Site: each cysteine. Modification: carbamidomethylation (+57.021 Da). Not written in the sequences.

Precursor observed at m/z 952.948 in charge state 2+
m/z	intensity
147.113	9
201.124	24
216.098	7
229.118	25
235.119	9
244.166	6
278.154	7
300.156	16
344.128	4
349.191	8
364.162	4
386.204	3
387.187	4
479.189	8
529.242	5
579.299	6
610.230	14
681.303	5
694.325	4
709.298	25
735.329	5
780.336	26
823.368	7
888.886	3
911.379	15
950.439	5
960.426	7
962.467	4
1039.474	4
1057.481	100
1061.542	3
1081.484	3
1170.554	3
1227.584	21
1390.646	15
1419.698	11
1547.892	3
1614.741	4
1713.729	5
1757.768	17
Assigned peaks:
147.113 → y1
201.124 → a2
216.098 → int(SQ)
229.118 → b2
235.119 → int(PH)
278.154 → y2
300.156 → b3
349.191 → y3
364.162 → int(PHE)
387.187 → b4
479.189 → int(PHED)
529.242 → y9++
579.299 → y5
610.230 → int(PHEDM)
694.325 → y6
709.298 → int(PHEDMV)
735.329 → b7
823.368 → y7
960.426 → y8
1039.474 → y9-H2O
1057.481 → y9
1170.554 → y10
1227.584 → y11
1390.646 → y12
Assignment: DIASQYGIPHEDMVAMK, near certain, 99%
Elemental formula: C82H129N21O27S2; Theoretical neutral mass: 1903.8808 Da; Matched intensity: 75%; Bond coverage: 14 of 16; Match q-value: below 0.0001; Protein: Transcription termination factor Rho (rho, A0A0B7H1W5); Location: 122-138; Measured neutral mass: 1903.881 Da
Probably mixed in: AINSVTQEVQAGSAEMLR, 2+, precursor 952.48. Ions: b4 386.204, y9 962.467, y10 1061.542, y13 1419.698

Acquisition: Conditions of this sample: organism: Treponema phagedenis; material: cell pellet. Protease used: trypsin. Which instrument? Q Exactive.